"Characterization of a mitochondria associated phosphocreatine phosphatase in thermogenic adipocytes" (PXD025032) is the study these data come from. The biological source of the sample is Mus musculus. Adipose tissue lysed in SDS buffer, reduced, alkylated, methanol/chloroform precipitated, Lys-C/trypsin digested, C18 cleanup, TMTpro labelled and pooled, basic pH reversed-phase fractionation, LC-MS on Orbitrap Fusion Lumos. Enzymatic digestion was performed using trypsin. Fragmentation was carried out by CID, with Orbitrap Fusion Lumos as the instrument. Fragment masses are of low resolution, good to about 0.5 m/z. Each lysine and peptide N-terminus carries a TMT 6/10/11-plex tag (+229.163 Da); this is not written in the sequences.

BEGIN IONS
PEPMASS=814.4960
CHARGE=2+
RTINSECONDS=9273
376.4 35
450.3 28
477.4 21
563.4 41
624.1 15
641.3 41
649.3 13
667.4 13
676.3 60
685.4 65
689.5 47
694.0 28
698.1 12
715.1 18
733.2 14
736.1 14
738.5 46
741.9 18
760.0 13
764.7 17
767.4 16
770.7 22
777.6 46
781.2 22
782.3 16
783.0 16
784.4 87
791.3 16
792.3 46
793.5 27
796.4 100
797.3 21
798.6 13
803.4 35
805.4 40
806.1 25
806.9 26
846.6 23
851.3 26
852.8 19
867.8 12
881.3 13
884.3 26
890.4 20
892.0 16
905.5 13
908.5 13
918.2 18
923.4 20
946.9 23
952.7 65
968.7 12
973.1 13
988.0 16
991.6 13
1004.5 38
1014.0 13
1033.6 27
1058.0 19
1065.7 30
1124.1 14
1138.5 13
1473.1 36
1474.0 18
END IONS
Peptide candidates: {"GYLLTLNFTK": 0.99}
Monoisotopic mass: 1626.9751 Da; Mass error: +1.5 ppm; Explained intensity: 29%; Bond coverage: 8 of 9; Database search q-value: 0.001; Protein match: Lysosome-associated membrane glycoprotein 1 (Lamp1, P11438); Taxon: Mus musculus; Observed mass: 1626.977 Da
Identified fragments:
m/z 376.4: y1
m/z 477.4: y2
m/z 738.5: y4
m/z 851.3: y5
m/z 952.7: y6
m/z 1065.7: y7
m/z 450.3: b2
m/z 563.4: b3
m/z 676.3: b4
m/z 777.6: b5
m/z 890.4: b6
m/z 1004.5: b7
m/z 805.4: parent-H2O++